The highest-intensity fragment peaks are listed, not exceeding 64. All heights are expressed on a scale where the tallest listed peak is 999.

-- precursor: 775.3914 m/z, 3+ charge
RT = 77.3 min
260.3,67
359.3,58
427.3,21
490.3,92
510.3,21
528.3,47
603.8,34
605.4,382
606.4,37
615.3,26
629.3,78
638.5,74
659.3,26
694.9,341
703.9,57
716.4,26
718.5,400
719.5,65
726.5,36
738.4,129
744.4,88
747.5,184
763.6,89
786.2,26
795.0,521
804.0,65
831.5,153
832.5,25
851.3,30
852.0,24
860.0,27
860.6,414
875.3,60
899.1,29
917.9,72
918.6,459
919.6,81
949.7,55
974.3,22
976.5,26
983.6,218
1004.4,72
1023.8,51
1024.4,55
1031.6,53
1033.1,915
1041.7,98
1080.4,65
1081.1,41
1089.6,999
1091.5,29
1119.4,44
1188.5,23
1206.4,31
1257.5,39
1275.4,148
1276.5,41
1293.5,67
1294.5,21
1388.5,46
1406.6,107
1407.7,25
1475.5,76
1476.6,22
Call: IEALTSEMEDSSISLLDMVIK, very strong, 99%
Molecular formula: C99H170N22O37S2 | Calculated monoisotopic mass: 2323.1539 Da | Precursor mass error: -0.6 ppm | Share of listed intensity explained: 85% | Cleavages seen: 17 of 20 | Order taken from the database: I1-E2, A3-L4, M8-E9
Ions assigned: y2 260.3, y3 359.3, b4 427.3, y4 490.3, b5-H2O 510.3, b5 528.3, y5 605.4, y5 isotope 606.4, b6 615.3, b13-H2O++ 694.9, b13++ 703.9, y6 718.5, y6 isotope 719.5, b7-H2O 726.5, b14-H2O++ 738.4, b7 744.4, b14++ 747.5, b15-H2O++ 795.0, b15++ 804.0, y7 831.5, y7 isotope 832.5, b16++ 860.6, y16++ 899.1, b17++ 917.9, y8 918.6, y8 isotope 919.6, y17++ 949.7, a9 976.5, b18++ 983.6, b9 1004.4, y9 1031.6, b19++ 1033.1, y19++ 1041.7, b20++ 1089.6, b10 1119.4, b11 1206.4, b12 1293.5, b12 isotope 1294.5, b13 1406.6, b13 isotope 1407.7

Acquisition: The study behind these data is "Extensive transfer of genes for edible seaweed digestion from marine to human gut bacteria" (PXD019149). Organism of origin: Bacteroides thetaiotaomicron. Sample details: strain: 3731. Cleavage enzyme: trypsin. Spectra were recorded on LTQ Orbitrap Classic using CID fragmentation. Fragment tolerance: 0.5 m/z.